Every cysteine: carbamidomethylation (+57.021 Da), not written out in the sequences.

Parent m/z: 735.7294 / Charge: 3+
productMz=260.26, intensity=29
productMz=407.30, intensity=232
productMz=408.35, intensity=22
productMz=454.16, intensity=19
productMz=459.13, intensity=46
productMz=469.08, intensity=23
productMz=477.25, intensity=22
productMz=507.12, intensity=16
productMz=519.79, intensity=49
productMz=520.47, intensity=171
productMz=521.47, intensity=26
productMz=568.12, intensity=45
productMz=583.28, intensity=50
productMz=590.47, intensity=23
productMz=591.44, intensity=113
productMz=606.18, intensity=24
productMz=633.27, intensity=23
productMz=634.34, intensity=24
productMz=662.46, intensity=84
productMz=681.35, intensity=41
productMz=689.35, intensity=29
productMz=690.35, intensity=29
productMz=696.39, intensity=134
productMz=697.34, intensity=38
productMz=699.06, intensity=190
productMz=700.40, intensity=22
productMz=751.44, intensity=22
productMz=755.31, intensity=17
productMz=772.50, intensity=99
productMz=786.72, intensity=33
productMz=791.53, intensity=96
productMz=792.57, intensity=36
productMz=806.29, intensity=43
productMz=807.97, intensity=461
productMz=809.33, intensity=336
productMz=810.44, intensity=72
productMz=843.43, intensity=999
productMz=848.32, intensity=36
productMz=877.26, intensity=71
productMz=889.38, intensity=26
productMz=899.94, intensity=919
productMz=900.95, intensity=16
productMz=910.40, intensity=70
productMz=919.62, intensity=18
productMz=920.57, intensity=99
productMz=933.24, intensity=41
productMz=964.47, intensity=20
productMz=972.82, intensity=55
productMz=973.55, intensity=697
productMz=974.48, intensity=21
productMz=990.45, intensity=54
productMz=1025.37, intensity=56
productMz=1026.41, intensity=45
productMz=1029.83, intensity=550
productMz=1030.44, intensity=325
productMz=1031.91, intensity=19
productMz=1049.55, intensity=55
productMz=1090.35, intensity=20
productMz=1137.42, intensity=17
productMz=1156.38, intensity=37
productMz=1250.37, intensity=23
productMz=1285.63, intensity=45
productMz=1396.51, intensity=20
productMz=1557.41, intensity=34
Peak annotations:
* 260.26 = y2
* 407.30 = y3
* 520.47 = y4
* 591.44 = y5
* 662.46 = y6
* 791.53 = y7
* 920.57 = y8
* 1049.55 = y9
* 933.24 = y16(2+)
* 583.28 = b5
* 696.39 = b6
* 809.33 = b7
* 910.40 = b8
* 1285.63 = b11
* 772.50 = b13(2+)
* 807.97 = b14(2+)
* 843.43 = b15(2+)
* 899.94 = b16(2+)
* 973.55 = b17(2+)
* 1029.83 = b18(2+)
* 634.34 = b11-18(2+)
* 964.47 = b17-18(2+)
* 699.06 = y12(2+) or b12-18(2+)
* 408.35 = y3 iso1
* 521.47 = y4 iso1
* 697.34 = b6 iso1
* 810.44 = b7 iso1
First choice: LQVIELITDMEEEAALFIK
Estimated confidence: 0.99
Next best: n/a
PTMs: none; Precursor mass error: +0.6 ppm; Intensity explained: 80%; Backbone bonds with an ion: 14 of 18; Taxon: Bacillus subtilis; Observed mass: 2204.166 Da; Order taken from the database: L1-V3, I4-E5, D9-M10

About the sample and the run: The sample comes from Bacillus subtilis subsp. subtilis str. 168. The sample: strain: 168; material: cells; medium: LB; extract: anti-FLAG affinity pull-down, in-gel tryptic digest. The protein sample was treated with trypsin for digestion. The instrument in this experiment was Q Exactive Plus. Expect fragment mass errors of up to 0.5 m/z.